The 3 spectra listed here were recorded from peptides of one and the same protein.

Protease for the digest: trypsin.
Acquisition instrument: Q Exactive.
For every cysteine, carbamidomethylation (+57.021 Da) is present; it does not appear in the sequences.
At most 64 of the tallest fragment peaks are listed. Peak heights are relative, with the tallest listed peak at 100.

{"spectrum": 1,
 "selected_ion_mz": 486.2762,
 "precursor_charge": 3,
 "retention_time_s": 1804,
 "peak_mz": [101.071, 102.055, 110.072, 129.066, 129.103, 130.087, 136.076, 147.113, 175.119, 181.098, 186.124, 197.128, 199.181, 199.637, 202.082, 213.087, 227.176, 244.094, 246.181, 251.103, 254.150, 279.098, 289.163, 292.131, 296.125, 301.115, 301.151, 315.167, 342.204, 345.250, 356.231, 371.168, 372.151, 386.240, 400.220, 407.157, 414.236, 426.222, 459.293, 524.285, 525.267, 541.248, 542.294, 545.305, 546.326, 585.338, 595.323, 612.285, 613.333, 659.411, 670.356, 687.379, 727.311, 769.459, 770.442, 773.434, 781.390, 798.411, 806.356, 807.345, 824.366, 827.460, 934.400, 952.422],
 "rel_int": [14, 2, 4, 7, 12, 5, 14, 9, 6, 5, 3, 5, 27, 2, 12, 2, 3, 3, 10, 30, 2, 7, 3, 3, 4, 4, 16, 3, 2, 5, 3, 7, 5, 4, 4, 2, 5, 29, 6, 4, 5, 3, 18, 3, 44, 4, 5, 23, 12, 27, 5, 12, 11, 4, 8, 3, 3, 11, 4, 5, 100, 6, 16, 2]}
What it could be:
1. KINEGAGQISNVVK (99%)
Peak assignments: immonium Q (101.07); immonium E (102.06); y1-H2O (129.10); y1-NH3 (130.09); y1 (147.11); y2 (246.18); int(NEG) (301.12); int(SNV) (301.15); int(ISN) (315.17); y3 (345.25); b3 (356.23); int(NEGA) (372.15); int(SNVV) (400.22); y8-NH3²⁺ (414.24); y4 (459.29); b5-H2O (524.29); b5-NH3 (525.27); b5 (542.29); y5 (546.33); a6 (585.34); b6-H2O (595.32); b6 (613.33); y6 (659.41); b7 (670.36); y7-H2O (769.46); y7-NH3 (770.44); b8-NH3 (781.39); b8 (798.41); y8-NH3 (827.46)
Looks chimeric with: LIDYQPDADHNR, charge 3, m/z 486.23; its peaks: y1 (175.12); b2 (227.18); y2 (289.16); b3 (342.20); y3 (426.22); y4 (541.25); y5 (612.29); y6 (727.31); y7 (824.37); y8 (952.42)

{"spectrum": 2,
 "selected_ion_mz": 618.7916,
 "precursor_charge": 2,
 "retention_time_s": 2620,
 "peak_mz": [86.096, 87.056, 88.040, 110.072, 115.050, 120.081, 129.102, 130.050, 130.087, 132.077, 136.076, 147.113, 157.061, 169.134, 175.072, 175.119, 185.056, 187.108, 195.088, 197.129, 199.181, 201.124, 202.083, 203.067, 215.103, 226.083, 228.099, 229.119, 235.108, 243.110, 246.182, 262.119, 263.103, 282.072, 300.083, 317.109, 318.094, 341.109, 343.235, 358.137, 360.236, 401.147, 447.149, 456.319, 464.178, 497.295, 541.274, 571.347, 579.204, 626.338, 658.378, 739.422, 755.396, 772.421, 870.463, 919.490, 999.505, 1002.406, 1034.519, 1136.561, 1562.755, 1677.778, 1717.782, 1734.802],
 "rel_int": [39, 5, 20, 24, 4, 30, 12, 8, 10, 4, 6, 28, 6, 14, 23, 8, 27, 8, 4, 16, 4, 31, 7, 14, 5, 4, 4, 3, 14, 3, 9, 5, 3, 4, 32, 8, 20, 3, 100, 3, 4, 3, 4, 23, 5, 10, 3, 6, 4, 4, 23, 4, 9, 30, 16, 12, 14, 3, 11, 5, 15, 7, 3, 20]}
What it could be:
1. DSDFNSDIPVK (99%)
Peak assignments: immonium L/I (86.10); immonium N (87.06); a1 (88.04); immonium F (120.08); y1-H2O (129.10); y1-NH3 (130.09); y1 (147.11); int(PV-CO) (169.13); a2 (175.07); b2-H2O (185.06); int(PV) (197.13); int(NS) (202.08); b2 (203.07); int(DF-CO) (235.11); y2 (246.18); int(FN) (262.12); int(DF) (263.10); b3-H2O (300.08); int(NSD) (317.11); b3 (318.09); y3 (343.24); b4-H2O (447.15); y4 (456.32); int(SDFN) (464.18); y5 (571.35); b5 (579.20); y6 (658.38); y7-NH3 (755.40); y7 (772.42); y8 (919.49); y9 (1034.52)
Looks chimeric with: DINQDVLISYGHGDGGGGPTHEMLEHGKR, charge 5, m/z 618.70; its peaks: y1 (175.12); b2 (229.12); y3 (360.24); y4 (497.30); y5 (626.34); y6 (739.42); y7 (870.46); y8 (999.51); y9 (1136.56); y15 (1562.76); y16 (1677.78); y17 (1734.80)

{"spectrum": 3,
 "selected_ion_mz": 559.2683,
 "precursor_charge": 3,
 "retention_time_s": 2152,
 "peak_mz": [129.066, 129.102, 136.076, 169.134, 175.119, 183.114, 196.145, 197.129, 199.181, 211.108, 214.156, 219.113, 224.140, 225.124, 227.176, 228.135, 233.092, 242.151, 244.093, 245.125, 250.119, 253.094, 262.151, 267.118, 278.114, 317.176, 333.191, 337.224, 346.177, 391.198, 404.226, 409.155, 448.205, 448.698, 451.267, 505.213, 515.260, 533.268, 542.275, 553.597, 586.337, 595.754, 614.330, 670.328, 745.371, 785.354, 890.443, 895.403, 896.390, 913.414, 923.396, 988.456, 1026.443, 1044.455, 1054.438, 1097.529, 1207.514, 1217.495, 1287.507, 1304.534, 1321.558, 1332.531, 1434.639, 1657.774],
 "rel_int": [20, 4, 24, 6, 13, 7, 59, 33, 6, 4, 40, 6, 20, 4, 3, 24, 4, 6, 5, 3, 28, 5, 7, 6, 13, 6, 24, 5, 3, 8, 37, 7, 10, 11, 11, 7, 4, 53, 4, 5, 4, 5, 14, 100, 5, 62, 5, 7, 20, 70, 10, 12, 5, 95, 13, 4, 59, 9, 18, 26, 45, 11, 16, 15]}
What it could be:
1. QIINYMQDHEAASR (99%)
Peak assignments: immonium Y (136.08); y1 (175.12); int(II-CO) (199.18); a2 (214.16); b2-H2O (224.14); b2-NH3 (225.12); int(II) (227.18); int(IN) (228.14); b2 (242.15); int(QD) (244.09); y2-NH3 (245.13); int(NY-CO) (250.12); int(DH) (253.09); y2 (262.15); int(NY) (278.11); y3 (333.19); b3-H2O (337.22); int(INY) (391.20); y4 (404.23); int(NYM) (409.16); y8-H2O²⁺ (448.21); y8-NH3²⁺ (448.70); b4-H2O (451.27); y5-H2O (515.26); y5 (533.27); parent-NH3³⁺ (553.60); y10-NH3²⁺ (595.75); b5-H2O (614.33); y6 (670.33); b6-H2O (745.37); y7 (785.35); y8-H2O (895.40); y8-NH3 (896.39); y8 (913.41); b8-H2O (988.46); y9-H2O (1026.44); y9 (1044.46); y10 (1207.51); y11-NH3 (1304.53); y11 (1321.56); y12 (1434.64)

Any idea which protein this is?
Methyl-accepting chemotaxis protein (FUT82_16140, A0A0B7GWI5, Treponema phagedenis).

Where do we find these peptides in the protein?
DSDFNSDIPVK (6-16), QIINYMQDHEAASR (77-90), KINEGAGQISNVVK (577-590).

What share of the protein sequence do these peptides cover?
Coverage: 39 of 615 residues, 6%.